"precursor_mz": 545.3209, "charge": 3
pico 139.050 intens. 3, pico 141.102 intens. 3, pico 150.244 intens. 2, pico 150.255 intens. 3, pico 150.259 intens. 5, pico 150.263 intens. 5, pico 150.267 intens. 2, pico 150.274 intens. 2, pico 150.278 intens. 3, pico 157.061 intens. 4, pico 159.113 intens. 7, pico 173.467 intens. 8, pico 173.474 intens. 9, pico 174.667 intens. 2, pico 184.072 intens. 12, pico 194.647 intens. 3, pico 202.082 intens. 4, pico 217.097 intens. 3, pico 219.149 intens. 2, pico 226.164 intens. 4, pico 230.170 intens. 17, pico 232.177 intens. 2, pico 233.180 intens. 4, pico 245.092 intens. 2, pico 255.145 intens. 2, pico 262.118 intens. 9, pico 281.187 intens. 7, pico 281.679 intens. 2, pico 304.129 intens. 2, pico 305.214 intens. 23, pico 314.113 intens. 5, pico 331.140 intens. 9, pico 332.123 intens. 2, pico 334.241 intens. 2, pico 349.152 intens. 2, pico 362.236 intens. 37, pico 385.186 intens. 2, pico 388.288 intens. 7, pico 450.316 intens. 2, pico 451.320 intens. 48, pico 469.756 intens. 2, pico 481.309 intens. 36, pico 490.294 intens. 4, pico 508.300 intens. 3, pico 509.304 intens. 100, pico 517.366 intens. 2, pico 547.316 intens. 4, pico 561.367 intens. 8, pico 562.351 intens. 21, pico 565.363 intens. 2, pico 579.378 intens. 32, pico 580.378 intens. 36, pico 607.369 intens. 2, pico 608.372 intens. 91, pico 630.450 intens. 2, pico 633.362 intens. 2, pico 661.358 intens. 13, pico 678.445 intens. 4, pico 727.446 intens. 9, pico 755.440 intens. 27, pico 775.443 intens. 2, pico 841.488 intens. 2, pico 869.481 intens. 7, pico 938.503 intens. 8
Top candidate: (itraq8)-GFVFNSVQK(itraq8)
Assignment confidence: 99%
Modifications: an iTRAQ 8-plex tag on the N-terminus and an iTRAQ 8-plex tag on K9 | Chemical formula: C62[13C]14H120N18[15N]2O19 | Theoretical neutral mass: 1632.9449 Da | Error: -2.5 ppm | Explained intensity: 77% | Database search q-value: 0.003 | Species: Saccharomyces cerevisiae | Observed mass: 1632.941 Da | Order not shown by the fragments: none
What each peak is:
184.072 int(NS-H2O)
202.082 int(NS)
226.164 y1++
262.118 int(FN)
281.679 y2-NH3++
305.214 cleaved tag
331.140 int(FNS-H2O)
334.241 a1+
349.152 int(FNS)
362.236 b1+
451.320 y1+
481.309 a2+
509.304 b2+
561.367 y2-H2O+
562.351 y2-NH3+
579.378 y2+
580.378 a3+
608.372 b3+
678.445 y3+
727.446 a4+
755.440 b4+
841.488 a5+
869.481 b5+
938.503 b6-H2O+

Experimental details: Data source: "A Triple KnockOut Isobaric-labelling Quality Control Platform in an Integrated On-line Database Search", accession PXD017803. The sample derives from Saccharomyces cerevisiae. The peptides result from digestion with trypsin. MS/MS fragmentation: HCD.